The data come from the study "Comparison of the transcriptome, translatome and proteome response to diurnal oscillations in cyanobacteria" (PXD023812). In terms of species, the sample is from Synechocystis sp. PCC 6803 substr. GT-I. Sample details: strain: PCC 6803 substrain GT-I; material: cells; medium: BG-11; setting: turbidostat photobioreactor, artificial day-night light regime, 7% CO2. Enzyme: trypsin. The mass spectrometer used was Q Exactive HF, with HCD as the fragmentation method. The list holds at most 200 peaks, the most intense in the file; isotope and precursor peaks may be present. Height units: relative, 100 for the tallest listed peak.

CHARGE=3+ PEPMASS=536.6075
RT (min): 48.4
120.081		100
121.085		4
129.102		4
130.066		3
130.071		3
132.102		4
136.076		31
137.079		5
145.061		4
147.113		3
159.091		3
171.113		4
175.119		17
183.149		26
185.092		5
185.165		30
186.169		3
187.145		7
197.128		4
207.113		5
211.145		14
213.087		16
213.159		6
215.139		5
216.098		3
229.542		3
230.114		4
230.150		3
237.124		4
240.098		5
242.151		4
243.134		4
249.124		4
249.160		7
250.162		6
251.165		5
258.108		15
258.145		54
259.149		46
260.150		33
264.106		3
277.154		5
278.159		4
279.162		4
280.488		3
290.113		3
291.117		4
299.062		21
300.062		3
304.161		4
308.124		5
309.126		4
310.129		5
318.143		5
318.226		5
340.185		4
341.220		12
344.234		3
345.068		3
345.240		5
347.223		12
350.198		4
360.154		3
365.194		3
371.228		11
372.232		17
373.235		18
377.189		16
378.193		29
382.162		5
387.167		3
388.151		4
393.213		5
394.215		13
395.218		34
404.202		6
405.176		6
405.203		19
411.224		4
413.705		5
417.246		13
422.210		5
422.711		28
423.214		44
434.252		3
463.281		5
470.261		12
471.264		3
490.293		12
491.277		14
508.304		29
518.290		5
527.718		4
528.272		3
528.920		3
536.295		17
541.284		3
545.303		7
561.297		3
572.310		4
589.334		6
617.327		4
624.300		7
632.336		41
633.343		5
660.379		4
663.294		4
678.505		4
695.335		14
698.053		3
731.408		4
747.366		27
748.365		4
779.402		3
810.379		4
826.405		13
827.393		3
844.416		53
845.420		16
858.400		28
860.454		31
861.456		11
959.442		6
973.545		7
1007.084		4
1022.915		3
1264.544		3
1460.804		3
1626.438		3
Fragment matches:
m/z 175.119: y1
m/z 304.161: y2
m/z 417.246: y3
m/z 545.303: y4
m/z 632.336: y5
m/z 747.366: y6
m/z 844.416: y7
m/z 422.711: y7^2
m/z 213.159: b2
m/z 341.220: b3
m/z 470.261: b4
m/z 617.327: b5
m/z 826.405: y7-H2O
m/z 827.393: y7-NH3
m/z 413.705: y7-H2O^2
m/z 959.442: b8-NH3
m/z 185.165: a2
m/z 589.334: a5
m/z 360.154: internal FPD
m/z 387.167: internal QEF-H2O
m/z 405.176: internal QEF
m/z 120.081: immonium F
m/z 121.085: immonium F M+1
m/z 186.169: a2 M+1
m/z 471.264: b4 M+1
m/z 633.343: y5 M+1
m/z 748.365: y6 M+1
m/z 845.420: y7 M+1
Best hit: VIQEFFPDSQLER
Probability correct: 99%
Elemental formula: C73H110N18O23 | Share of listed intensity explained: 32% | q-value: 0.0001 | Protein match: Chaperone protein dnaK1 (dnaK1, Q55154) | Protein positions: 346-358 | Neutral mass: 1606.801 Da | Order taken from the database: V1-I2